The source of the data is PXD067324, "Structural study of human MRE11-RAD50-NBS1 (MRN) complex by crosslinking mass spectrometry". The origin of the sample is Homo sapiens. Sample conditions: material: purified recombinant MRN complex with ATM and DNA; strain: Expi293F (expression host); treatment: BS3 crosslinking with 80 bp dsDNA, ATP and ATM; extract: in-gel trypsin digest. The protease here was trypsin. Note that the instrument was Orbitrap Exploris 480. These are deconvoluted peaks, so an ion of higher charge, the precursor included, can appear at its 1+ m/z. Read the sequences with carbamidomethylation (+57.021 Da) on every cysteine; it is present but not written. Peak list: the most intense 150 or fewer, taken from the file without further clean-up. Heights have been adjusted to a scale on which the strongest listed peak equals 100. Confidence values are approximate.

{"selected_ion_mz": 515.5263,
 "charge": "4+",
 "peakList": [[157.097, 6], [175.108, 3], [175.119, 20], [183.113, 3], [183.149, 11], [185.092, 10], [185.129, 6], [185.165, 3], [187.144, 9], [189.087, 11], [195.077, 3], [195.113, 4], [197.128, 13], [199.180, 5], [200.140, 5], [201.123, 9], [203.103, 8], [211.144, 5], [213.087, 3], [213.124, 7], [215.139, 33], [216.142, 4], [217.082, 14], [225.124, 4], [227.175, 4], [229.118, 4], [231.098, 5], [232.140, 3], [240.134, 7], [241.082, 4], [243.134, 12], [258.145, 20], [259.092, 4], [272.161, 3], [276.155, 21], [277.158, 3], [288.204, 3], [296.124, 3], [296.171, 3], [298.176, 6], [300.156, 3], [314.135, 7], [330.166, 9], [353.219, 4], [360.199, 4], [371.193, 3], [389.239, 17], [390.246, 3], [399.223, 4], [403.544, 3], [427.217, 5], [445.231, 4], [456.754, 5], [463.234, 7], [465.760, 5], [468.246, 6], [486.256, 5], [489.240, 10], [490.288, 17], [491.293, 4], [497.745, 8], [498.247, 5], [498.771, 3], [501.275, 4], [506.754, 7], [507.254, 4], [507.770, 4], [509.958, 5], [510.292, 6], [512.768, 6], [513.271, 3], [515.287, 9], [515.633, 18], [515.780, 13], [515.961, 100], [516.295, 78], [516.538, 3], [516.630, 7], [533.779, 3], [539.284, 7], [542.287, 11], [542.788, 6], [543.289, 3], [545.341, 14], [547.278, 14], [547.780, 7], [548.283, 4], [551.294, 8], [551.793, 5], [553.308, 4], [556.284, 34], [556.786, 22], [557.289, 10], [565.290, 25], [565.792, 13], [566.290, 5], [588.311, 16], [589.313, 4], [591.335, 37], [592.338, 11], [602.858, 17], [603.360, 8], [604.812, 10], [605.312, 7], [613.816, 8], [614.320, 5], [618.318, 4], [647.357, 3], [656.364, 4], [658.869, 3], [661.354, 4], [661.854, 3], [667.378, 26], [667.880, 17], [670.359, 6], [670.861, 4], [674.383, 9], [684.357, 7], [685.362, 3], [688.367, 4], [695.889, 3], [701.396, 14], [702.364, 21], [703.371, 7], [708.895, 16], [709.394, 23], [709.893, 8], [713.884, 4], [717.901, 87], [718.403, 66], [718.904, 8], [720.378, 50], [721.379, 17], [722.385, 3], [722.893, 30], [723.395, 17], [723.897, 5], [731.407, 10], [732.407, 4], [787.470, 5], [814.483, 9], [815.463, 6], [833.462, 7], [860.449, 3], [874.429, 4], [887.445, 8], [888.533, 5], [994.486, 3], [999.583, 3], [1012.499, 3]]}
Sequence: EIKDAKEQ[Deamidated]VSPLETTLEK
Chance of being right: 95%
Competing matches: none
Monoisotopic mass: 2058.0732 Da | Matched intensity: 34% | Backbone bonds with an ion: 9 of 17 | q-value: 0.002 | Protein's organism: Homo sapiens | Measured neutral mass: 2058.076 Da | Order taken from the database: E1-I2, K3-D4, A5-S10, E17-K18
Identified fragments: 215.14: a(2); 216.14: a(2) M+1; 225.12: b(2)-H2O; 243.13: b(2); 258.15: y(2)-H2O; 276.16: y(2); 277.16: y(2) M+1; 296.17: y(5)^2+; 298.18: int SPL; 353.22: b(3)-H2O; 389.24: y(3); 390.25: y(3) M+1; 427.22: int SPLE; 445.23: int LETT; 456.75: y(8)-H2O^2+; 463.23: b(8)-H2O^2+; 465.76: y(8)^2+; 468.25: b(4)-H2O; 486.26: b(4); 490.29: y(4); 491.29: y(4) M+1; 512.77: b(9)-H2O^2+; 513.27: b(9)-H2O^2+ M+1; 539.28: b(5)-H2O; 556.28: b(10)-H2O^2+; 556.79: b(10)-H2O^2+ M+1; 557.29: b(10)-H2O^2+ M+2; 565.29: b(10)^2+; 565.79: b(10)^2+ M+1; 566.29: b(10)^2+ M+2; 591.34: y(5); 592.34: y(5) M+1; 604.81: b(11)-H2O^2+; 605.31: b(11)-H2O^2+ M+1; 613.82: b(11)^2+; 614.32: b(11)^2+ M+1; 661.35: b(12)-H2O^2+; 661.85: b(12)-H2O^2+ M+1; 667.38: b(6)-H2O; 670.36: b(12)^2+; 670.86: b(12)^2+ M+1; 702.36: y(6)-H2O; 703.37: y(6)-H2O M+1; 720.38: y(6); 721.38: y(6) M+1; 722.39: y(6) M+2; 833.46: y(7)